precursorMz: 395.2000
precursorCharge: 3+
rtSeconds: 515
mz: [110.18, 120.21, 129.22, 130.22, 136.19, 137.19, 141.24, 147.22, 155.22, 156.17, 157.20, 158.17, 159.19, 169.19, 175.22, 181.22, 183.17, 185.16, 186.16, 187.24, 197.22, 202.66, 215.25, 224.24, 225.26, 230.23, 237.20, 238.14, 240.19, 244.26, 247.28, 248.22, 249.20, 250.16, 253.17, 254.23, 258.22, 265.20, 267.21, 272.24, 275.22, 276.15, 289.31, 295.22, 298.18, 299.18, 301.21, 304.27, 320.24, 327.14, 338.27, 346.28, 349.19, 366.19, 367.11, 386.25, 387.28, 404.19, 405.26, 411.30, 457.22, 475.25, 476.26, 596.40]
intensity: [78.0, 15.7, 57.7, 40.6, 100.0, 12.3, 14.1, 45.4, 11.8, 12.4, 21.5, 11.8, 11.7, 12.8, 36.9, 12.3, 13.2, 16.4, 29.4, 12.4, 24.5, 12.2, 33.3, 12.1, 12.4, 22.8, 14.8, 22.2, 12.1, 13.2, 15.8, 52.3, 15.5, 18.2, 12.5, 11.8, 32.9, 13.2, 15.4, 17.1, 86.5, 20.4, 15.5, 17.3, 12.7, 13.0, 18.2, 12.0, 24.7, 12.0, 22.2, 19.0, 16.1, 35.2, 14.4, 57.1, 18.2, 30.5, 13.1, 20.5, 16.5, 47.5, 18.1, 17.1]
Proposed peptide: HHEALANYTK
P(correct): 0.99
Theoretical neutral mass: 1182.5782 Da
Intensity explained: 41%
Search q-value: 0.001
From protein: Small glutamine-rich tetratricopeptide repeat-containing protein alpha isoform X1 (409909, A0A7M7IGU7)
Protein's organism: Apis mellifera
Order not shown by the fragments: A6-N7
Peak identities: y_1 +K (147.22); y_2 +T (248.22); y_3 +Y (411.30); y_5 +AN (596.40); b_2 +HH (275.22); b_3 +E (404.19); b_3^2+ (202.66); b_4 +A (475.25); b_4^2+ (238.14); y_2-H2O (230.23); b_3-H2O (386.25); b_4-H2O (457.22); immonium H (110.18); immonium Y (136.19); b_4 isotope (476.26)

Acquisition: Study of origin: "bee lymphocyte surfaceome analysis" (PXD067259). Organism(s): Apis mellifera. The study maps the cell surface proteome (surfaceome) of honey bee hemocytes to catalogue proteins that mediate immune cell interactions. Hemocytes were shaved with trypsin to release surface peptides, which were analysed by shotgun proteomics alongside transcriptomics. Sample details: material: hemocytes; extract: cell-surface tryptic shaving peptides. Peptides were produced with trypsin as the protease. Recorded with HCD fragmentation (instrument: Orbitrap Exploris 240). Low-resolution MS/MS; allow 0.5 m/z on fragment masses.